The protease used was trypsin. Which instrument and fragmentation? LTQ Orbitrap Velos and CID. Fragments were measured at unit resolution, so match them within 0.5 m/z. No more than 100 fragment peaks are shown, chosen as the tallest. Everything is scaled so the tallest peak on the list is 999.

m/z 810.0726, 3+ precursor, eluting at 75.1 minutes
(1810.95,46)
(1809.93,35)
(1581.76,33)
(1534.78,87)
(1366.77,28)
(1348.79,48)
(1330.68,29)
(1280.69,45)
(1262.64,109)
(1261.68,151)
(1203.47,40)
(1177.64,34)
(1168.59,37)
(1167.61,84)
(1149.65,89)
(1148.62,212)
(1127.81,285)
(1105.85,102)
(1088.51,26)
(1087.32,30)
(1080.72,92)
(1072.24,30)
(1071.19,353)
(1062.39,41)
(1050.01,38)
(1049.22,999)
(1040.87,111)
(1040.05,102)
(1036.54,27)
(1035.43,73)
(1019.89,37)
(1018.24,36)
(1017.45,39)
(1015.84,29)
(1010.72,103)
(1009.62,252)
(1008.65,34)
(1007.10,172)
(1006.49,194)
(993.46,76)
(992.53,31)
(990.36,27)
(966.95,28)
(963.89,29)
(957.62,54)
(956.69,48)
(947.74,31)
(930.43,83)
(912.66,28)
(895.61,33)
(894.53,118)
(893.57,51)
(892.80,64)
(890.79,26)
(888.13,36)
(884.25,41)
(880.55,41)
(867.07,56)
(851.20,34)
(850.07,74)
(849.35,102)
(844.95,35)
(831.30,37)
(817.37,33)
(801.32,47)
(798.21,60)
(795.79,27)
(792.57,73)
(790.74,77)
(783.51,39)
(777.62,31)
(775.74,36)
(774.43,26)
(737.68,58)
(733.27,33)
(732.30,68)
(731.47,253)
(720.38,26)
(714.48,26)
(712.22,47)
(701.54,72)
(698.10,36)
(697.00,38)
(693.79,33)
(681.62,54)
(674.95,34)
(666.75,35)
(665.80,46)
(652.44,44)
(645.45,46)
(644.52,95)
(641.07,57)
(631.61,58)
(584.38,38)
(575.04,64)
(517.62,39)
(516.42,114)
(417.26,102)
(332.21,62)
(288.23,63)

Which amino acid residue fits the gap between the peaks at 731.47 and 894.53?
A residue mass of 163.06, that of tyrosine (Y), matches the observed gap of 163.06.

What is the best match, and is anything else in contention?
{"AFLPSEGFDALLSADYSQVELR": 0.99}

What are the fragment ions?
  288.23 y(2)
  332.21 b(3)
  417.26 y(3)
  516.42 y(4)
  575.04 b(11)++
  584.38 y(10)++
  641.07 y(11)++
  644.52 y(5)
  674.95 b(13)++
  714.48 y(6)-NH3
  731.47 y(6)
  732.30 y(6) isotope
  849.35 b(8) or b(16)++
  894.53 y(7)
  895.61 y(7) isotope
  1006.49 b(19)++
  1009.62 y(8)
  1010.72 y(8) isotope
  1040.05 y(19)-H2O++
  1049.22 y(19)++
  1071.19 b(20)++
  1080.72 y(9)
  1105.85 y(20)++
  1127.81 b(21)++
  1148.62 b(11)
  1167.61 y(10)
  1168.59 y(10) isotope
  1261.68 b(12)
  1262.64 b(12) isotope
  1280.69 y(11)
  1330.68 b(13)-H2O
  1348.79 b(13)
  1534.78 b(15)